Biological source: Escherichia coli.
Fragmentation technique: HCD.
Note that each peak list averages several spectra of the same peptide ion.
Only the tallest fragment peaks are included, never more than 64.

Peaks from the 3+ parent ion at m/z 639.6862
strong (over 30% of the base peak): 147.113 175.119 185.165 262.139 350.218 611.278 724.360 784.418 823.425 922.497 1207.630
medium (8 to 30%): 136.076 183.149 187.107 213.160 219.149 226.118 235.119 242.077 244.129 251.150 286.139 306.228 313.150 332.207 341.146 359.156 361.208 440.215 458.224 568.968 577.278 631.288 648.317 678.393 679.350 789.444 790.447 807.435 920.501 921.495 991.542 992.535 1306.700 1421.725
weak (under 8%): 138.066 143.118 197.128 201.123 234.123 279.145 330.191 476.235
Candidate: VLHPLPRVDEIATDVDK (firm)
PTMs: none; Elemental formula: C85H141N23O27; Monoisotopic mass: 1916.0367 Da
Ions assigned:
ion	m/z
y1	147.11
a2	185.17
b2	213.16
int(HP)	235.12
y2-18	244.13
int(LH)	251.15
y2	262.14
b3-18	332.21
b3	350.22
y3	361.21
y4-18	458.22
y4	476.24
y15(3+)	568.97
y5	577.28
y6-17	631.29
y6	648.32
int(PLPRVD)	678.39
y12(2+)	679.35
y14(2+)	784.42